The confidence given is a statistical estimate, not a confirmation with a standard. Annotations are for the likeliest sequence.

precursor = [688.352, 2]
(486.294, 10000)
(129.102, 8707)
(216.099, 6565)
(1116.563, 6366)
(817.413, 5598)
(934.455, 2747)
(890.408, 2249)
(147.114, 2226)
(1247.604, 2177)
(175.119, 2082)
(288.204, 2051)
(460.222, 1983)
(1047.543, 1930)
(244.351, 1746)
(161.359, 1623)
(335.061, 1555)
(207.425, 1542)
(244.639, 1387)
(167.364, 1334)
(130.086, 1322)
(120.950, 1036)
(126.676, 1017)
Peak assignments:
129.102,y1-H2O+
130.086,y1-NH3+
147.114,y1+
460.222,b4+
486.294,y4+
817.413,y7+
890.408,b8+
1116.563,y10+
1247.604,y11+
Plausible peptides:
1. KMEAVMAEPLEK (near certain)
Modifications: none | Formula: C59H102N14O19S2 | Calculated monoisotopic mass: 1374.6887 Da | Explained intensity: 60% | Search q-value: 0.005 | Neutral mass: 1374.689 Da | Order taken from the database: E3-A4, M6-E8, P9-E11

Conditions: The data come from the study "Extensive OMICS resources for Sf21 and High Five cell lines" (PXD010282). Species in the dataset: Spodoptera frugiperda and Trichoplusia ni. Experimental condition: strain: High Five; material: cells; extract: tryptic peptides, high pH reversed-phase prefractionated; method: MaxQuant Andromeda peak list, HCD FTMS. Digestion protease: trypsin. Note that fragments of known charge are reported as if singly charged.